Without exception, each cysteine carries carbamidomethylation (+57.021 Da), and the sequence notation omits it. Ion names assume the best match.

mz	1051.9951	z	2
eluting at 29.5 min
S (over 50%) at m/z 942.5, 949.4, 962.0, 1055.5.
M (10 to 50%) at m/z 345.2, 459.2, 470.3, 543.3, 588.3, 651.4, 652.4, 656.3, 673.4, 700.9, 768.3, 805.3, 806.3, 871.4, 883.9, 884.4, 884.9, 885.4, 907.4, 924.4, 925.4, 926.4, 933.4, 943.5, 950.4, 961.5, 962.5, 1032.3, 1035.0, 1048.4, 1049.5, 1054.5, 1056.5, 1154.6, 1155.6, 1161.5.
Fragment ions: 345.2 y_2+ +YY, 459.2 y_3+ +N, 805.3 y_7+, 949.4 y_9+ +GS, 1048.4 y_10+ +V, 1161.5 y_11+ +I, 656.3 b_6+, 871.4 b_8+ +NT, 942.5 b_9+ +A, 1055.5 b_10+ +I, 1154.6 b_11+ +V, 924.4 b_9-H2O+, 943.5 b_9+ 13C, 950.4 y_9+ 13C, 1049.5 y_10+ 13C, 1056.5 b_10+ 13C, 1155.6 b_11+ 13C
Peptide candidates:
* LEAVDQNTAIVGSTTGSNYY 90%
Formula: C90H139N23O35; Monoisotopic mass: 2101.9804 Da; Matched intensity: 55%; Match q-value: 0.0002; Protein match: 26S proteasome regulatory subunit 6B (PSMC4, P43686); Species: Homo sapiens

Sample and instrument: organism=Homo sapiens. Sample details: material: neural retina; clinical group: healthy (no visual impairment). The digesting enzyme was chymotrypsin. Instrument = timsTOF Pro 2. MS2 resolution: low (0.5 m/z tolerance).